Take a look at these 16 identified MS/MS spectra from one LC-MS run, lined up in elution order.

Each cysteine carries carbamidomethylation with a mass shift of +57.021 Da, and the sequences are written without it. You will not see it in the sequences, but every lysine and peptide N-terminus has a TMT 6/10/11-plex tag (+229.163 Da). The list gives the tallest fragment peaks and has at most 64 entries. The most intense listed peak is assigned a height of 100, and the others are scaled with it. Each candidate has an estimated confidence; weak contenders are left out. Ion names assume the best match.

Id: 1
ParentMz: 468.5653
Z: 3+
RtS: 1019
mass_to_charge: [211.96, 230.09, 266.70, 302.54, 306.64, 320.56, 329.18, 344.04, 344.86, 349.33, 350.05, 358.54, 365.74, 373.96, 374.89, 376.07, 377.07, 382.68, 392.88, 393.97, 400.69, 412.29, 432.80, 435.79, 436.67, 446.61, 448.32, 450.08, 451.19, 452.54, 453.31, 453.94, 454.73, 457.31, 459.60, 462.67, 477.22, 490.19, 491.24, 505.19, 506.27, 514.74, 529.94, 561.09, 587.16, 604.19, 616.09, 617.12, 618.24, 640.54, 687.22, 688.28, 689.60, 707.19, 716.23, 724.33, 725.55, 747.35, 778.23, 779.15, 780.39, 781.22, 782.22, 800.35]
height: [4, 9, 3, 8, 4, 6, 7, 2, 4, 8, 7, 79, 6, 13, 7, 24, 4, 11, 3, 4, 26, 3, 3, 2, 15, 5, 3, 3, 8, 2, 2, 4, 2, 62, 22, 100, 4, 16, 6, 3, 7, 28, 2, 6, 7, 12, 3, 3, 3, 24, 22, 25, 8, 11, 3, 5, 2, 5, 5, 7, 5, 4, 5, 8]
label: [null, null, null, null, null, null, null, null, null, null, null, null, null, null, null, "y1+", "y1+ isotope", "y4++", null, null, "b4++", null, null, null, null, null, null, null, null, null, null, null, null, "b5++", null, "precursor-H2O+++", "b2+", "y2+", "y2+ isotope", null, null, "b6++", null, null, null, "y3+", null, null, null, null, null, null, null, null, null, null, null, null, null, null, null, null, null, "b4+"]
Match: CSYCNNK (prob. 98%)
PTMs: only the fixed ones | Theoretical neutral mass: 1402.6739 Da

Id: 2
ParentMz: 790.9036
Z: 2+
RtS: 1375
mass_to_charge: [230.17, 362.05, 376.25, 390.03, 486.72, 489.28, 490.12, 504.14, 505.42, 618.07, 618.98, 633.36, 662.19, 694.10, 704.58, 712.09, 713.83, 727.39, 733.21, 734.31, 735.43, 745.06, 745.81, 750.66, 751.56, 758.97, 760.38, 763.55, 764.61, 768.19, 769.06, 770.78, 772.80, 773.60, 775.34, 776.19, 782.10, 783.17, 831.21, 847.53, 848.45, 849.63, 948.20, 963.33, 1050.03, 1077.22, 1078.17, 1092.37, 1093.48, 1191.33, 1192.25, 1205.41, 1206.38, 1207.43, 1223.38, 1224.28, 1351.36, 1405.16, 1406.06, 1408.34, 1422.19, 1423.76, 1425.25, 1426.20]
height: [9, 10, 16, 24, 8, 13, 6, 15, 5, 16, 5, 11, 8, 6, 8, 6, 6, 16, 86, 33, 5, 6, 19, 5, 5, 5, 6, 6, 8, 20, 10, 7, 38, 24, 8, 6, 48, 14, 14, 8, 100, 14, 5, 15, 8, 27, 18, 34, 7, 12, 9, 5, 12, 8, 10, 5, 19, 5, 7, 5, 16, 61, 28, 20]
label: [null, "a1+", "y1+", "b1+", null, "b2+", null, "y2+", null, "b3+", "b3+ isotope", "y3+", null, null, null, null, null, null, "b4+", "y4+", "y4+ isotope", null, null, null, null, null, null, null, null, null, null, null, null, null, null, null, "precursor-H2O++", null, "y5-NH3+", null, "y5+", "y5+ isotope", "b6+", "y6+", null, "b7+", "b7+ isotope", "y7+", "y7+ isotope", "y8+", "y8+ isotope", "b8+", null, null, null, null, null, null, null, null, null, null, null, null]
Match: CVEDNTEQK (prob. 99%)
PTMs: only the fixed ones | Theoretical neutral mass: 1579.7918 Da

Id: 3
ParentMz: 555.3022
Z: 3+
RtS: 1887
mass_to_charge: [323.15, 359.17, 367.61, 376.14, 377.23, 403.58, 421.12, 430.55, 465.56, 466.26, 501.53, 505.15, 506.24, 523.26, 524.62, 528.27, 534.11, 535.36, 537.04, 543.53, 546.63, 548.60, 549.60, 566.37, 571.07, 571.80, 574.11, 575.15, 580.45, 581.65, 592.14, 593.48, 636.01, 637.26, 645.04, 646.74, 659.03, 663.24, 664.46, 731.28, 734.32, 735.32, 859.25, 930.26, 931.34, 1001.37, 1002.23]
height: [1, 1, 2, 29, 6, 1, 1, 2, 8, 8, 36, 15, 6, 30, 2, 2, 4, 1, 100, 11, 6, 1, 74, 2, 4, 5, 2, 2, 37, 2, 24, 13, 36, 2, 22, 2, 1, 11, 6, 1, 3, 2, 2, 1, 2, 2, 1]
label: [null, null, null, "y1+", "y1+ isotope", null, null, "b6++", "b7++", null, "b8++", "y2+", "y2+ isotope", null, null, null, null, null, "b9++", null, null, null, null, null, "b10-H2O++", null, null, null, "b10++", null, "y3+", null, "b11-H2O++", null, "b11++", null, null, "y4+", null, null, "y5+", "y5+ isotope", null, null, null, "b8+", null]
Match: GVEESQAAASEK (prob. 99%)
PTMs: only the fixed ones | Theoretical neutral mass: 1662.8830 Da

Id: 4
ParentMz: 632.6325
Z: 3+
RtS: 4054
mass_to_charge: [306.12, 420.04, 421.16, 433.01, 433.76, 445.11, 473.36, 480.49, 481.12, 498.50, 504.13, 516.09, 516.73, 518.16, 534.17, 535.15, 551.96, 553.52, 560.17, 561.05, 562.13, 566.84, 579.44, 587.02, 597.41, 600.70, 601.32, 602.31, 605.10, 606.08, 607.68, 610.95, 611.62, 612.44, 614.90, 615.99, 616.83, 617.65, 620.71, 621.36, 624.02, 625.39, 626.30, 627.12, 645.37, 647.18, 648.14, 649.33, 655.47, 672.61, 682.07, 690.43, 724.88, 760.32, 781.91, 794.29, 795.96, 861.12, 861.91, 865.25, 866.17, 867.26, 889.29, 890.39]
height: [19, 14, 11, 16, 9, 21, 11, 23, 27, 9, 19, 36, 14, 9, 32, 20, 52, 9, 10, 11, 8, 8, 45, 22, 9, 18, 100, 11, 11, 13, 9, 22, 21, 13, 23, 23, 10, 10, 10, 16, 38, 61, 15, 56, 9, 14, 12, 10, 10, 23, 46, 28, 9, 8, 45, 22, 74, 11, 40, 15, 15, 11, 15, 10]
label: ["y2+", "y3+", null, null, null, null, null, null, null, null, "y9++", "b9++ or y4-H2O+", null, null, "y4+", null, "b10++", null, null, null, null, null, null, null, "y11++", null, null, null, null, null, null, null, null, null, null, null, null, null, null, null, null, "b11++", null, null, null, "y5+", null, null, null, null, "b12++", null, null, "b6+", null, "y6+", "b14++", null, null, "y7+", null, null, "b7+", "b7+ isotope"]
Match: AEDASGEAAAM[Oxidation]LNNMR (prob. 99%)
PTMs: oxidation on M11 | Theoretical neutral mass: 1894.8716 Da

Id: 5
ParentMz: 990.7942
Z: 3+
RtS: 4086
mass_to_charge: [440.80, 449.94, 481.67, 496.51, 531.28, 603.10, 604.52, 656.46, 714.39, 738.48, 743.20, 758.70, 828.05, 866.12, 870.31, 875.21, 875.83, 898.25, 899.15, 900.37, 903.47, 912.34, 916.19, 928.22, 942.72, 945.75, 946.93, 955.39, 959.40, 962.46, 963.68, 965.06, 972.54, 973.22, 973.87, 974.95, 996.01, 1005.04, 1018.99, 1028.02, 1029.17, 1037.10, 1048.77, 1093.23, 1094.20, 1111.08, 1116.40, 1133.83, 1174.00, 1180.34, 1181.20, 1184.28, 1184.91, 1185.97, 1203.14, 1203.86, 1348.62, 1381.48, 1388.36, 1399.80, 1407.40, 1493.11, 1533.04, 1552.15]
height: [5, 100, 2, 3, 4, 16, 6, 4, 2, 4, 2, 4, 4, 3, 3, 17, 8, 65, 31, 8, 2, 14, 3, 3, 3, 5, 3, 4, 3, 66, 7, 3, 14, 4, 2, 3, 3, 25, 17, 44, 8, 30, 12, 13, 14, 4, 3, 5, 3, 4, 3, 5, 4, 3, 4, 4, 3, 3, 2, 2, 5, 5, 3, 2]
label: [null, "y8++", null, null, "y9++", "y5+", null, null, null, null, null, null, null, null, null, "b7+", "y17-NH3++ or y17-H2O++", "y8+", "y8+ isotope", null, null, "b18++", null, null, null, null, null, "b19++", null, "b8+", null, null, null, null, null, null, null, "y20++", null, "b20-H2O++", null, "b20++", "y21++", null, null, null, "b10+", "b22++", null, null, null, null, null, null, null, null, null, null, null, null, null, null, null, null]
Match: SSPSSSLSPGSGGTDSDSSYPPTPTTER (prob. 90%)
PTMs: only the fixed ones | Theoretical neutral mass: 2969.3577 Da

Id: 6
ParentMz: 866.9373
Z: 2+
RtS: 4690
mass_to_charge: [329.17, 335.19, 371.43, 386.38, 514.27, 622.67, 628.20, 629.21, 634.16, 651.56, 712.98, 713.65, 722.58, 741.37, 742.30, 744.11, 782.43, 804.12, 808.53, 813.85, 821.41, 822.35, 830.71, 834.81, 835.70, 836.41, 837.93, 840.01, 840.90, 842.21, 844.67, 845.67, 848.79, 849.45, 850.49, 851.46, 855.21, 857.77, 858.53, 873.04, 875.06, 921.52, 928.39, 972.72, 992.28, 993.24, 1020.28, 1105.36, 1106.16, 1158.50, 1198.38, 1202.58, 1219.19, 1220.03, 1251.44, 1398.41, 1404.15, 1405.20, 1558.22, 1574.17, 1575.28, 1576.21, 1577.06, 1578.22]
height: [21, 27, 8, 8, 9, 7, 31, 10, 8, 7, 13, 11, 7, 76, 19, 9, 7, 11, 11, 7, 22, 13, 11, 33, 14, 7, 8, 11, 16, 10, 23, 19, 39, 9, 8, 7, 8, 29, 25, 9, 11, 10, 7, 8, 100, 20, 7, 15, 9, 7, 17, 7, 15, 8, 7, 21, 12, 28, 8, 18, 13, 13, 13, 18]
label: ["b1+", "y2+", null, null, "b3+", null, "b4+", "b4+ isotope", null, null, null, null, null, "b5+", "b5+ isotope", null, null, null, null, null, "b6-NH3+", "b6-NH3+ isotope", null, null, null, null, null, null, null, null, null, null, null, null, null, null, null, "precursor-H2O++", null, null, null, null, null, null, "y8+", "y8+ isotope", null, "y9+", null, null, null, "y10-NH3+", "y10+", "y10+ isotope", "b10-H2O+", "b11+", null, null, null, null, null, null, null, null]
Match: VGQNLPLCGTECR (prob. 99%)
PTMs: only the fixed ones | Theoretical neutral mass: 1731.8599 Da

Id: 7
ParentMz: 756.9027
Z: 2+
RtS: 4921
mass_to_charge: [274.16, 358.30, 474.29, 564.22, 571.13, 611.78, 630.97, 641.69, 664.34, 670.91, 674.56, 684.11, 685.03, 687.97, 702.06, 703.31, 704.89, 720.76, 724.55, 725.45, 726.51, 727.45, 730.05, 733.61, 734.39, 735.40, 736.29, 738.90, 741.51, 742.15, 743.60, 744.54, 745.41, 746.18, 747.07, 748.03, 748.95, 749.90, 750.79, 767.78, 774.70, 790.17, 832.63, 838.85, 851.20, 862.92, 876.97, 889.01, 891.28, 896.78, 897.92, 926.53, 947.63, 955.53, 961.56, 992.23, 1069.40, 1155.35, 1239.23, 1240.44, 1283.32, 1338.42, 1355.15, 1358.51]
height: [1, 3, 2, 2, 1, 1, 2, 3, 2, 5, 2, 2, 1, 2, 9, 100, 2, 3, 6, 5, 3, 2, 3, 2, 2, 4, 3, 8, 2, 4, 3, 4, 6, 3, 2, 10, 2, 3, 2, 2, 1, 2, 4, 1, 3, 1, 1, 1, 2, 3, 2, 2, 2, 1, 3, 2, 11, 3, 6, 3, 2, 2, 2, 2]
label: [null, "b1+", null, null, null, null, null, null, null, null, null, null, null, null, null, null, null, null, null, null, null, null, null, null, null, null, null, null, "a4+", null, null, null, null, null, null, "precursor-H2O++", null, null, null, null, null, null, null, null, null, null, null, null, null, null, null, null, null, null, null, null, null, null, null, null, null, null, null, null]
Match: QYTFGVGGAEVR (prob. 90%)
PTMs: only the fixed ones | Theoretical neutral mass: 1511.7935 Da

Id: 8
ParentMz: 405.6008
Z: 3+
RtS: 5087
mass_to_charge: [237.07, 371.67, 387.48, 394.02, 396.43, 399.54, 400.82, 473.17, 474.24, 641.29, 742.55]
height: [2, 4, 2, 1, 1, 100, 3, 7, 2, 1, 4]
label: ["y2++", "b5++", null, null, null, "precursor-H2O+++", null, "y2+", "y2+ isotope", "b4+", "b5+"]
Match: LALNTPK (prob. 90%)
PTMs: only the fixed ones | Theoretical neutral mass: 1213.7800 Da

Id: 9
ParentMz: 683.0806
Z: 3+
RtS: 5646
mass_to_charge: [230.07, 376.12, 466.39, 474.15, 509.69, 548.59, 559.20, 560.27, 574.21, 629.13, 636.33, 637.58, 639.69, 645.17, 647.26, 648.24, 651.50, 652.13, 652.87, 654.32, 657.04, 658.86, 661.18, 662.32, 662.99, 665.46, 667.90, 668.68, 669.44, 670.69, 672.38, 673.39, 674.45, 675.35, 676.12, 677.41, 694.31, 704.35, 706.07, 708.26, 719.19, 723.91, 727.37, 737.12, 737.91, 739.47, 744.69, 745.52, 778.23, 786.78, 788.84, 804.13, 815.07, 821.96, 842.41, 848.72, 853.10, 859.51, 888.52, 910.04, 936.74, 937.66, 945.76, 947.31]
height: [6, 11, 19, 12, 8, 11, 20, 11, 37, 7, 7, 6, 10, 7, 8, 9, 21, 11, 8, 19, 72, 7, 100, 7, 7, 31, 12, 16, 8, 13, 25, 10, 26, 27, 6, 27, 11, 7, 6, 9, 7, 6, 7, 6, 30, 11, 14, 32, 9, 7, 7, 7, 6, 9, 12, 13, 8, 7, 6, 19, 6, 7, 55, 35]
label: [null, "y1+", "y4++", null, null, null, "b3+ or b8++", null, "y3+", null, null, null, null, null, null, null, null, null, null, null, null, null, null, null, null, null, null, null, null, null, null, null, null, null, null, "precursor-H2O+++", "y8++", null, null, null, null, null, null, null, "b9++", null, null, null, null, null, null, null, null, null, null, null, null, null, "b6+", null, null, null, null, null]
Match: TLDTEVVEKPTK (prob. 90%)
PTMs: only the fixed ones | Theoretical neutral mass: 2046.2181 Da

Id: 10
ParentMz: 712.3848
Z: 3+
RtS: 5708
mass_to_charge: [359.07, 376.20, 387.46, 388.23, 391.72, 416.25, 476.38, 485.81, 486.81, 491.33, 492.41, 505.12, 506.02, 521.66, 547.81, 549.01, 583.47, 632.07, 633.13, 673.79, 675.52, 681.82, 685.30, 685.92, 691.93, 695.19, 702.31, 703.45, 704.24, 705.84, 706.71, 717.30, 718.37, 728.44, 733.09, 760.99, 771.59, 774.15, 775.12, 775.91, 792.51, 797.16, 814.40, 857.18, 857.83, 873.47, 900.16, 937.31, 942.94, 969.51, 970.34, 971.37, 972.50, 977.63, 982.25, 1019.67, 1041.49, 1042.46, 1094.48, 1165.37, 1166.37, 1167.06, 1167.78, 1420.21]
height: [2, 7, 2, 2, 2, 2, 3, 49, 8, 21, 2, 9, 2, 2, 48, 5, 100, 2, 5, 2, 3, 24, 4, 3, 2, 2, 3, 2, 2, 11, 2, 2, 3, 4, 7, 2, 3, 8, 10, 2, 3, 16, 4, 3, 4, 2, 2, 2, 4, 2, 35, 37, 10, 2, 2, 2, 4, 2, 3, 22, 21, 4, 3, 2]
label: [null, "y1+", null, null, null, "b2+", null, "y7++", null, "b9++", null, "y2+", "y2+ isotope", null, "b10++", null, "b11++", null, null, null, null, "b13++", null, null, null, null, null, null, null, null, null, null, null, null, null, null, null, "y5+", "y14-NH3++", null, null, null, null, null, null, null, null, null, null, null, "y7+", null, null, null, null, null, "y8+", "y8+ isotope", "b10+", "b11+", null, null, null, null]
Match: GEPGGGPAELAPVGPDEK (prob. 90%)
PTMs: only the fixed ones | Theoretical neutral mass: 2134.1312 Da

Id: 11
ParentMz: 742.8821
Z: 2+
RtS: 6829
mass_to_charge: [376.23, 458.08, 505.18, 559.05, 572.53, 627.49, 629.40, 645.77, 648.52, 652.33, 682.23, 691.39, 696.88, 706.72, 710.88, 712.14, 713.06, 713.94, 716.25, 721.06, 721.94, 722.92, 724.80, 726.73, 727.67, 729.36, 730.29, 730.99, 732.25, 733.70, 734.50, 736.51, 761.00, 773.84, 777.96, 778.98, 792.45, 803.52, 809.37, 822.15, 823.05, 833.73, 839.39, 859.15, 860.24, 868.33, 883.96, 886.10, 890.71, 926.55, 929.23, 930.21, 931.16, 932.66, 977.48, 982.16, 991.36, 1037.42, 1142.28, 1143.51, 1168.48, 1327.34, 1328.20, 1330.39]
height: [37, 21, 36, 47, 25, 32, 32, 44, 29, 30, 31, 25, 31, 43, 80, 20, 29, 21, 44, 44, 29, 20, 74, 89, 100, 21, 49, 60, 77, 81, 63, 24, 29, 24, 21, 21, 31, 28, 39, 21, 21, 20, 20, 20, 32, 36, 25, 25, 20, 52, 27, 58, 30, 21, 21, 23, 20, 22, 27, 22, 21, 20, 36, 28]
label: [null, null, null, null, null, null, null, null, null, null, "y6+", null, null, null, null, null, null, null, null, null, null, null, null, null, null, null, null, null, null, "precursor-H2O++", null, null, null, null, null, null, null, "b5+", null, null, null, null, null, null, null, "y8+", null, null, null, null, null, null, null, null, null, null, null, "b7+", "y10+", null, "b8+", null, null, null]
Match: LCNSVFSMAAR (prob. 90%)
PTMs: only the fixed ones | Theoretical neutral mass: 1483.7478 Da

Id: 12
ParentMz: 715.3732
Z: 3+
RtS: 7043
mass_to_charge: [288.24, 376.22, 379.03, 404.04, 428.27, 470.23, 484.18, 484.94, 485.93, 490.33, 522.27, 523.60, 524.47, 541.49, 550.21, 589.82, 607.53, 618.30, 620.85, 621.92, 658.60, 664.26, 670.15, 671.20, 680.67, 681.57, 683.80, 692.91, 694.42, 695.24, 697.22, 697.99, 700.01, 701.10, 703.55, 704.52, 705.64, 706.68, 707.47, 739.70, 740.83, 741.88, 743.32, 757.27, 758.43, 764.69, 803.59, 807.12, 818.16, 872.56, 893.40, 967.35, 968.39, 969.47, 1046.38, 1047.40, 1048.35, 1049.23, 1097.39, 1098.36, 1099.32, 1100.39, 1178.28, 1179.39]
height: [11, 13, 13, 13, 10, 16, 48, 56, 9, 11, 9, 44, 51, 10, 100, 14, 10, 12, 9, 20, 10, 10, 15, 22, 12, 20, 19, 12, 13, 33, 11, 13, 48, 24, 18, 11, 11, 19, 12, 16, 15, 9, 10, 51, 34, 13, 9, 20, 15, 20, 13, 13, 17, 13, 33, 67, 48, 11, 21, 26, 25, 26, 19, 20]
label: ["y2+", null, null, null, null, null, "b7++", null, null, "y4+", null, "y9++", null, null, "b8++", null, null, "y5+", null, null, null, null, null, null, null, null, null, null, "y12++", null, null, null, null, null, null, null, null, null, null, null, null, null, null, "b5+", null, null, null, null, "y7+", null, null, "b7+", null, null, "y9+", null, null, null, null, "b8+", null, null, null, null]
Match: TSPNQPIMPMVTQSDLR (prob. 99%)
PTMs: only the fixed ones | Theoretical neutral mass: 2143.0969 Da

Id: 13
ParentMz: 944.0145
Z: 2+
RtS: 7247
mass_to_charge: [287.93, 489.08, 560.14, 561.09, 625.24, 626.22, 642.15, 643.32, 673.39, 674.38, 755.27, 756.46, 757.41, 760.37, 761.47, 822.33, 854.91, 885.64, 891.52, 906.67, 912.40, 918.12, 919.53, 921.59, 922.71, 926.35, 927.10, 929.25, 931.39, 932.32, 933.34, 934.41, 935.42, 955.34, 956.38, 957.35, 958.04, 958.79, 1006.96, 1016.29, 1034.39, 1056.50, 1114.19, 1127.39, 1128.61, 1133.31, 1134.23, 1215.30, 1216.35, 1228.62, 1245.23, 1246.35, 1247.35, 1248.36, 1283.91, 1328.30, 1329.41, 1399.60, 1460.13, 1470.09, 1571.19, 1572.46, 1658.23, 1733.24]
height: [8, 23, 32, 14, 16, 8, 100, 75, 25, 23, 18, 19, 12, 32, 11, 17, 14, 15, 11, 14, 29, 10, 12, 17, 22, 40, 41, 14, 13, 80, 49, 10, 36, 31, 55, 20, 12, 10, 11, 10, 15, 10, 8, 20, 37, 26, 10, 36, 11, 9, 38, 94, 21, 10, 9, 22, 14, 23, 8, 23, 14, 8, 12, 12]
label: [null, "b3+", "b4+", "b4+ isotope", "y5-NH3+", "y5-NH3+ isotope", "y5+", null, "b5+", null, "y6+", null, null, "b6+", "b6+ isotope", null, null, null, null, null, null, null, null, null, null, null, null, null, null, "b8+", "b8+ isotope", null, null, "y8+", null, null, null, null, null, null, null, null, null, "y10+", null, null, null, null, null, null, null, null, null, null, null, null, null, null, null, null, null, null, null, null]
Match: STAALSGDTVIPICPR (prob. 99%)
PTMs: only the fixed ones | Theoretical neutral mass: 1886.0134 Da

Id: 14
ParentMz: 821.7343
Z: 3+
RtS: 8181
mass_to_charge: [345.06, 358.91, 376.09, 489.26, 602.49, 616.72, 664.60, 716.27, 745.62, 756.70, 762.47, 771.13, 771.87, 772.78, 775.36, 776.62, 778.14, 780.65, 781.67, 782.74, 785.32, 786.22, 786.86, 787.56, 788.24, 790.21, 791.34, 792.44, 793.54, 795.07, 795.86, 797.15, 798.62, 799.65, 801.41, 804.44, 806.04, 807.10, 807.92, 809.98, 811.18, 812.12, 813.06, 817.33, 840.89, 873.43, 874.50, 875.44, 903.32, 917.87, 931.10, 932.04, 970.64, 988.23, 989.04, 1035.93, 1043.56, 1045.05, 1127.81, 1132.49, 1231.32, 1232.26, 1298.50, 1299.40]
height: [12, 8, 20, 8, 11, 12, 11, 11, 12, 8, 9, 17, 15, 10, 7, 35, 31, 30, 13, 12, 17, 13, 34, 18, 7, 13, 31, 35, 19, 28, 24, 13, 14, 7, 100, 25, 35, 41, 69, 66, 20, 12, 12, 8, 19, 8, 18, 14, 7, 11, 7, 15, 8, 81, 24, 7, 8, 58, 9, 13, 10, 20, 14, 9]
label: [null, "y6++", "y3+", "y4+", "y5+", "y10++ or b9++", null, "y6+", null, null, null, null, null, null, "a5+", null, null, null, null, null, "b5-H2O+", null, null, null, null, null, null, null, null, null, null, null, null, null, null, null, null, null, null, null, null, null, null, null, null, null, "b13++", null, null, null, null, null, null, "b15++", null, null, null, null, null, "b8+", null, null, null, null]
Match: LSEDEEAEVQEQMNLLNSR (prob. 90%)
PTMs: only the fixed ones | Theoretical neutral mass: 2462.1798 Da

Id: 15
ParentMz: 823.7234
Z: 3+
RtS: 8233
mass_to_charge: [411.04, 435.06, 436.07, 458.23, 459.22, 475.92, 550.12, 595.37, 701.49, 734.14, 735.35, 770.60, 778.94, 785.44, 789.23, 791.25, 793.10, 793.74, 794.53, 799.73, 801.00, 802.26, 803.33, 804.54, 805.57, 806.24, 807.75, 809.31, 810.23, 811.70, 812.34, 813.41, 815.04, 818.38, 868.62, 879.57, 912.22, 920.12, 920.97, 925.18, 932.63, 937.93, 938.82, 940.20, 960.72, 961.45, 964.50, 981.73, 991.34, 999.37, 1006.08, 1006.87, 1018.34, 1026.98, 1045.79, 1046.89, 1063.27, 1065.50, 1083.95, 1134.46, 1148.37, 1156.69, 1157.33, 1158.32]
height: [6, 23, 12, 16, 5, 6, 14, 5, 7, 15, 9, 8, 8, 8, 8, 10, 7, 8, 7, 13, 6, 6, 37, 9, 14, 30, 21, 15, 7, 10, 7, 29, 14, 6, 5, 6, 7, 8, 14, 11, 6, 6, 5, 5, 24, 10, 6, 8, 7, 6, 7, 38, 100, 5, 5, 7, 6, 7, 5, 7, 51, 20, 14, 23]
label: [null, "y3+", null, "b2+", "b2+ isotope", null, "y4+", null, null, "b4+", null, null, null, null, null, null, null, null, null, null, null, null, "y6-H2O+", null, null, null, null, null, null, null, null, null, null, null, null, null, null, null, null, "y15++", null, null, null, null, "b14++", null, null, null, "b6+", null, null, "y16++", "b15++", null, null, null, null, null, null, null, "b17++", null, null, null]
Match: LDYLWAAQAEEERDDMER (prob. 99%)
PTMs: only the fixed ones | Theoretical neutral mass: 2468.1481 Da

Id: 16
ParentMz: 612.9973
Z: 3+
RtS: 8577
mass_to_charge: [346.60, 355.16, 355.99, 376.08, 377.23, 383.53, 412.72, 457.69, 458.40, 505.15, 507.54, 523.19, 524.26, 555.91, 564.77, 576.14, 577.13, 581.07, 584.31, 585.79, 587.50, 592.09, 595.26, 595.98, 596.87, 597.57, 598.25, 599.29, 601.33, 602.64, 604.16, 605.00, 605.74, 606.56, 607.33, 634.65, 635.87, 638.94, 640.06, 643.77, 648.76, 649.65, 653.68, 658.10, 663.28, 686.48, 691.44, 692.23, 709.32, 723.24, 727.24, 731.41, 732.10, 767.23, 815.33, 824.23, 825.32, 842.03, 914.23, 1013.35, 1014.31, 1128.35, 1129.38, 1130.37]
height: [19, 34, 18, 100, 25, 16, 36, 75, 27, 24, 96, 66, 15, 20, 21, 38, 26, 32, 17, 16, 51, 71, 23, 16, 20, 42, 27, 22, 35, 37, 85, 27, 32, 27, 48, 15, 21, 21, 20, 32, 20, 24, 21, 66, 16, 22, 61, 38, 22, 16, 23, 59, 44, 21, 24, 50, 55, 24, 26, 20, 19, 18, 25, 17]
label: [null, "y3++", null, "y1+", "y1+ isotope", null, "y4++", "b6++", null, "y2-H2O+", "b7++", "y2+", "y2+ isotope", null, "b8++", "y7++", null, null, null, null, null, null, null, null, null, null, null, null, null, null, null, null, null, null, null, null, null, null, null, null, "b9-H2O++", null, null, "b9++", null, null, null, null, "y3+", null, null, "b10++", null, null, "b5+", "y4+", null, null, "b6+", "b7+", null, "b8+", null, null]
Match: WSPSQVVDWM[Oxidation]K (prob. 99%)
PTMs: oxidation on M10 | Theoretical neutral mass: 1835.9646 Da

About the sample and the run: The study's record names Homo sapiens and Mus musculus. The study asks how loss or mutation of the proteasome shuttle UBQLN2, linked to familial ALS/FTD, changes the proteome of mouse neural tissue. This dataset is one TMT10-plex of hippocampus from Ubqln2 knockout and wild-type littermate male mice. It was split into 12 high-pH reversed-phase fractions, each analysed by SPS-MS3. Urea lysis, reduction/alkylation, methanol-chloroform precipitation, LysC/trypsin digestion, TMT10-plex labelling, basic-pH reversed-phase fractionation (12 fractions), nanoLC C18 with SPS-MS3 on an Orbitrap Fusion. Proteins were proteolysed with trypsin. These are CID spectra. The fragment scans are low resolution (about ±0.5 m/z).